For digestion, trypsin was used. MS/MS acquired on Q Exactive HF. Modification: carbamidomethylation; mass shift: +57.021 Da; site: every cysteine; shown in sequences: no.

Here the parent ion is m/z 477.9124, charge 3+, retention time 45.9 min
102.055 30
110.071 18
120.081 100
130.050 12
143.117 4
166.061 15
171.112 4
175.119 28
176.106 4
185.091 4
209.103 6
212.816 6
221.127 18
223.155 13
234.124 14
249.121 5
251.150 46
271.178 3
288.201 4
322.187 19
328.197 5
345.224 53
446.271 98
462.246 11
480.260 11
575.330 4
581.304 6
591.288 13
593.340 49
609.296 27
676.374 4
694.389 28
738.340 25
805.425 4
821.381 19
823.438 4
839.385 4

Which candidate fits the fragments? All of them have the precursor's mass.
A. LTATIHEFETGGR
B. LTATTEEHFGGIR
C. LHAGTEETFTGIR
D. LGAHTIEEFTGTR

LHAGTEETFTGIR, labeled C. b and y ions matched: 2 for A, 4 for B, 14 for C and 6 for D.

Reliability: 99%
Explained peaks: 102.06 = imm E, 110.07 = imm H, 120.08 = imm F, 143.12 = internal GI-CO, 171.11 = internal GI, 175.12 = y1, 209.10 = internal HA, 221.13 = internal TF-CO, 223.16 = a2, 249.12 = internal TF, 251.15 = b2, 271.18 = y2-NH3, 288.20 = y2, 322.19 = b3, 328.20 = y3-NH3, 345.22 = y3, 446.27 = y4, 462.25 = b5-H2O, 480.26 = b5, 575.33 = y5-H2O, 581.30 = a6, 591.29 = y11^2, 593.34 = y5, 609.30 = b6, 676.37 = y6-H2O, 694.39 = y6, 738.34 = b7, 805.43 = y7-H2O, 821.38 = b8-H2O, 823.44 = y7, 839.39 = b8